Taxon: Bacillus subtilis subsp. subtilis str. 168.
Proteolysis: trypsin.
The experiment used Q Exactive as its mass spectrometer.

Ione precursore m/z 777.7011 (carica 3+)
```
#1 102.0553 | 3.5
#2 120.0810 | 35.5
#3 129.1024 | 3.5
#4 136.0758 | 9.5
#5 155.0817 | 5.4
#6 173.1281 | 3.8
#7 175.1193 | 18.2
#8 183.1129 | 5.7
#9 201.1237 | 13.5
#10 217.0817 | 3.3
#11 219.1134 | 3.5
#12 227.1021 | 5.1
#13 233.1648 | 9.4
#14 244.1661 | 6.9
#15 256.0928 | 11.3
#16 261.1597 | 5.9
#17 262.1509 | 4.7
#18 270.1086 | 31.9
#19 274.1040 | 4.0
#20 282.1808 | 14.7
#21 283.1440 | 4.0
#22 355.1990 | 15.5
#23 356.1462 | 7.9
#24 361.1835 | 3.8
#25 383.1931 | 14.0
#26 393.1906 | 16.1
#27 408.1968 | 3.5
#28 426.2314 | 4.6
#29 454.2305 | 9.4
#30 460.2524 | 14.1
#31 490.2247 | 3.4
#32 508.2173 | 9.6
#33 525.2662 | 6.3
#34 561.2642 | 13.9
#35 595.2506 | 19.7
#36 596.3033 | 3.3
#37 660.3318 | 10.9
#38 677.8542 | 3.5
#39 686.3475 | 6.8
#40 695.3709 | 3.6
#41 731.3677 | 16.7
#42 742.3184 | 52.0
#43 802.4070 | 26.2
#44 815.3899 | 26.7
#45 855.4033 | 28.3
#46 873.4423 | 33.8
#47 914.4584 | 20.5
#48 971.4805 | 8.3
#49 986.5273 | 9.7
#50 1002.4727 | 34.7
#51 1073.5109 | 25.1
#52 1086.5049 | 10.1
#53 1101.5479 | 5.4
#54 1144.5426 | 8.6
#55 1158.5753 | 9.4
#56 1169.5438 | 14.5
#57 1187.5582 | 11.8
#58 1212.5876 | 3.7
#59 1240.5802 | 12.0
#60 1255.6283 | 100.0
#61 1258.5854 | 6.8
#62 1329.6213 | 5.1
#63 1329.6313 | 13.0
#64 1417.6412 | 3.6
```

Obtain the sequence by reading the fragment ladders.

The precursor has m/z 777.7011 and charge 3+, which gives a neutral mass of 2330.081 Da.

y ions, from the C-terminus, starting at water plus a proton (19.018):
y1 175.1193: +156.1015 = R
y2 262.1509: +87.0316 = S
y3 393.1906: +131.0397 = M
y4 508.2173: +115.0267 = D
y5 595.2506: +87.0333 = S
y6 742.3184: +147.0678 = F
y7 855.4033: +113.0849 = L/I
y8 1002.4727: +147.0694 = F
y9 1073.5109: +71.0382 = A
y10 1144.5426: +71.0317 = A
y? 1417.6412: +273.0986 = a gap that could be S + W
Delta (MH+ - last y): 913.45 = unidentified residues

b ions read from the N-terminal end; the starting point is a proton (1.007):
b? 460.2524: +459.2451 = unidentified residues
b? 686.3475: +226.0951 = a gap that could be E + P
b? 815.3899: +129.0424 = E
b? 914.4584: +99.0685 = V
b? 971.4805: +57.0221 = G
b? 1086.5049: +115.0244 = D
b? 1187.5582: +101.0533 = T
b? 1258.5854: +71.0272 = A
b? 1329.6313: +71.0459 = A

Result: <gap 459.2451><gap 226.0951>EVGDTAAFLFSDMSR, incomplete where a mass is shown. Any L could be I.

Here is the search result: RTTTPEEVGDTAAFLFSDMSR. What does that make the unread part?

The gap of 459.2451 is RTTT, calculated 459.244.
The gap of 226.0951 is PE, calculated 226.095.
Peptide mass: 2330.085 Da (calculated).

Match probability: 99%
Explained peaks:
m/z 102.0553: immonium E
m/z 120.0810: immonium F
m/z 175.1193: y1
m/z 217.0817: int(DT)
m/z 219.1134: int(AF)
m/z 227.1021: int(PE)
m/z 233.1648: int(FL-CO)
m/z 256.0928: int(GDT-H2O)
m/z 261.1597: int(FL)
m/z 262.1509: y2
m/z 274.1040: int(GDT)
m/z 356.1462: int(PEE)
m/z 393.1906: y3
m/z 408.1968: b7^2+
m/z 460.2524: b4
m/z 508.2173: y4
m/z 595.2506: y5
m/z 686.3475: b6
m/z 742.3184: y6
m/z 815.3899: b7
m/z 855.4033: y7
m/z 914.4584: b8
m/z 971.4805: b9
m/z 1002.4727: y8
m/z 1073.5109: y9
m/z 1086.5049: b10
m/z 1144.5426: y10
m/z 1169.5438: b11-H2O
m/z 1187.5582: b11
m/z 1240.5802: b12-H2O
m/z 1258.5854: b12
m/z 1329.6313: b13
m/z 1417.6412: y13